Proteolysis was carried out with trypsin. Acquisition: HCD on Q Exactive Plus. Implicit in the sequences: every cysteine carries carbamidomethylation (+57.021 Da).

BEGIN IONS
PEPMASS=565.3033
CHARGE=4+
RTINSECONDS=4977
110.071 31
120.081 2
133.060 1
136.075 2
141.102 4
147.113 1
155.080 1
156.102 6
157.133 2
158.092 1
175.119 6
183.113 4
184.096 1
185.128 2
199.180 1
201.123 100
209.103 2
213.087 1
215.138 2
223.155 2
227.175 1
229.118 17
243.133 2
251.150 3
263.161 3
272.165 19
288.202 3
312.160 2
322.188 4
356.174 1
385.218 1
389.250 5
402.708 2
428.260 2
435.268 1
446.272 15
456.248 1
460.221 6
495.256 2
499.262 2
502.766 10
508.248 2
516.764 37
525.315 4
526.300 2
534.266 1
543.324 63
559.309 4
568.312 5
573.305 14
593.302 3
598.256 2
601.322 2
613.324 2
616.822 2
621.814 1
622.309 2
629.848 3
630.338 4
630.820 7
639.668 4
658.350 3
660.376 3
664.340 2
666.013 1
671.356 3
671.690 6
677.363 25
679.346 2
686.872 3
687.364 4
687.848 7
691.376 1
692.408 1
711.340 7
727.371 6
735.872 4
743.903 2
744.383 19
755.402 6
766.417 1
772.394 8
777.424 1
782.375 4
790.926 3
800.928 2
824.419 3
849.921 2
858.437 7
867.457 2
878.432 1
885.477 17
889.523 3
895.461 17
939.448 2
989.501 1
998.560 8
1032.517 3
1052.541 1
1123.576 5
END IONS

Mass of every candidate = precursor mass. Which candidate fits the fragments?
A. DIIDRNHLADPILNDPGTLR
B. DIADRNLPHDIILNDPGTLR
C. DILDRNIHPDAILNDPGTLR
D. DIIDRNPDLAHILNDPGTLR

D, i.e. DIIDRNPDLAHILNDPGTLR. Series b and y, matched ions: 22 for A, 20 for B, 22 for C and 28 for D.

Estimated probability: 99%
Ion assignments:
110.071 → Imm-H
155.080 → int PG
157.133 → int LA-CO
158.092 → y1-NH3
175.119 → y1
185.128 → int LA
199.180 → int II-CO
201.123 → a2
209.103 → int AH
213.087 → int PD
215.138 → int TL
223.155 → int HI-CO
227.175 → int II
229.118 → b2
251.150 → int HI
263.161 → y5-H2O²⁺
272.165 → y5²⁺
288.202 → y2
322.188 → int LAH
385.218 → int IDR
389.250 → y3
428.260 → y4-H2O
435.268 → int LAHI
446.272 → y4
456.248 → int ILND
499.262 → int IDRN
525.315 → y5-H2O
526.300 → y5-NH3
534.266 → int PDLAH
543.324 → y5
559.309 → y10-H2O²⁺
568.312 → y10²⁺
601.322 → y16³⁺
613.324 → b5
621.814 → b11-H2O²⁺
622.309 → b11-NH3²⁺
630.820 → b11²⁺
639.668 → y17³⁺
658.350 → y6
660.376 → y12²⁺
677.363 → y18³⁺
687.364 → b12²⁺
727.371 → b6
743.903 → b13²⁺
766.417 → y14²⁺
772.394 → y7
800.928 → b14²⁺
824.419 → b7
849.921 → b15-NH3²⁺
858.437 → b15²⁺
867.457 → y8-H2O
885.477 → y8
939.448 → b8
998.560 → y9
1052.541 → b9
1123.576 → b10